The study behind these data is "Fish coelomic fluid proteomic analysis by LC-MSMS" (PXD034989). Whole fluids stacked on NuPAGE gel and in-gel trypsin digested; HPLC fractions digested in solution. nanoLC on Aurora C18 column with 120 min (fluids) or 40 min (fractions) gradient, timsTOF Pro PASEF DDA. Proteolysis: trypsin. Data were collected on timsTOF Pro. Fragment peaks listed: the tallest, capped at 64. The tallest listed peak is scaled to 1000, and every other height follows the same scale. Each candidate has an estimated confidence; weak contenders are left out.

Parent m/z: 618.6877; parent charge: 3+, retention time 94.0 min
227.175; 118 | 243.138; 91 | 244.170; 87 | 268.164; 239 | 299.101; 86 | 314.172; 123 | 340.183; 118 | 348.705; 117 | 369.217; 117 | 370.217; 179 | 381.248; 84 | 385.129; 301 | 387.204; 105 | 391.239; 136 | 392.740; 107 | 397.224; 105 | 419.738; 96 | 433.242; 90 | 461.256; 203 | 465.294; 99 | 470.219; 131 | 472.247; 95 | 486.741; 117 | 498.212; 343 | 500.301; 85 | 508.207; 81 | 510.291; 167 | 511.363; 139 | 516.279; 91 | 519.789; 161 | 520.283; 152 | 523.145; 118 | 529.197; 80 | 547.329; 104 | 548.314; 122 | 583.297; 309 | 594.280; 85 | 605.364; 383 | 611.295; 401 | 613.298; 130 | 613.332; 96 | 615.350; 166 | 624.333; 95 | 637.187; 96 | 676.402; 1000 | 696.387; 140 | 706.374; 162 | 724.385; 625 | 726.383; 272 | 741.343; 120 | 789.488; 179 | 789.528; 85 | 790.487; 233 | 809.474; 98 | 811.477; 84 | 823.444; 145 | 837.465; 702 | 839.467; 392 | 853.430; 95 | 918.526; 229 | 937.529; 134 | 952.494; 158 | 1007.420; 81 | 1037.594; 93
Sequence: ILSHC(+57.02)ILVELATIFPK (prob. 99%)
Mods: carbamidomethylation on C5 | Theoretical neutral mass: 1853.0485 Da | Cleavages seen: 10 of 15 | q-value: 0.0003 | Protein: Hemoglobin, alpha embryonic 5 (LOC116044345, A0A8C9ZAR4) | Location: 102-117 | Measured neutral mass: 1853.041 Da | Residues the ladder does not order: S3-C5, T12-I13, P15-K16
Fragment matches: y2 (244.170) | y3 (391.239) | y5 (605.364) | y6 (676.402) | y7 (789.488) | y8 (918.526) | b2 (227.175) | b5 (611.295) | b6 (724.385) | b7 (837.465) | y9-H2O²⁺ (500.301) | b6-H2O (706.374) | a6 (696.387) | a7 (809.474) | ELA internal (314.172) | SHC(+57.02) internal (385.129) | C(+57.02)IL internal (387.204) | ATIF internal (433.242) | LSHC(+57.02) internal (498.212)